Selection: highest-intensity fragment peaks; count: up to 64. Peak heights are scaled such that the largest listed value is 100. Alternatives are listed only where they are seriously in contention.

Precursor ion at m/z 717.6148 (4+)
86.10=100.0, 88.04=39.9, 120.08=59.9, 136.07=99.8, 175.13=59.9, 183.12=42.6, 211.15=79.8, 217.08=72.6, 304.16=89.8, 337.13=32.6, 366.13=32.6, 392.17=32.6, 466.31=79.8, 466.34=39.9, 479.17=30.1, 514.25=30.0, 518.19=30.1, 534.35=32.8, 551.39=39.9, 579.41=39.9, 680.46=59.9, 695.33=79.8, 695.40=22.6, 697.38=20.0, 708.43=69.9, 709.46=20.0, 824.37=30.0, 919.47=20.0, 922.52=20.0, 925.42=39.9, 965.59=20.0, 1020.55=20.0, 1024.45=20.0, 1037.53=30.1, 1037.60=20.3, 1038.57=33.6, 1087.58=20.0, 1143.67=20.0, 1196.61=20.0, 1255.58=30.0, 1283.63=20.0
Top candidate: RVPLLEVDDFALSESSAITEYLDER
Match confidence: probable
PTMs: none; Calculated mass: 2866.4236 Da; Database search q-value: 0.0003
Peak labels:
  86.10 Imm-L/I
  120.08 b_2-NH3++
  304.16 y_2+
  466.31 b_4+
  514.25 y_4-H2O+
  579.41 b_5+
  695.33 y_5+
  708.43 b_6+
  824.37 y_6+
  922.52 b_8+
  925.42 y_7+
  1020.55 b_9-NH3+
  1283.63 y_11+

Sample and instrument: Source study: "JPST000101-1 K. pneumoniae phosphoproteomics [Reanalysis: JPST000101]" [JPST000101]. The biological material was derived from Klebsiella pneumoniae. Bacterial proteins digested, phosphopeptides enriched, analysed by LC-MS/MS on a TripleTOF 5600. Sample conditions: extract: phosphopeptide enrichment. The proteins were cleaved with trypsin. The instrument in this experiment was TripleTOF 5600.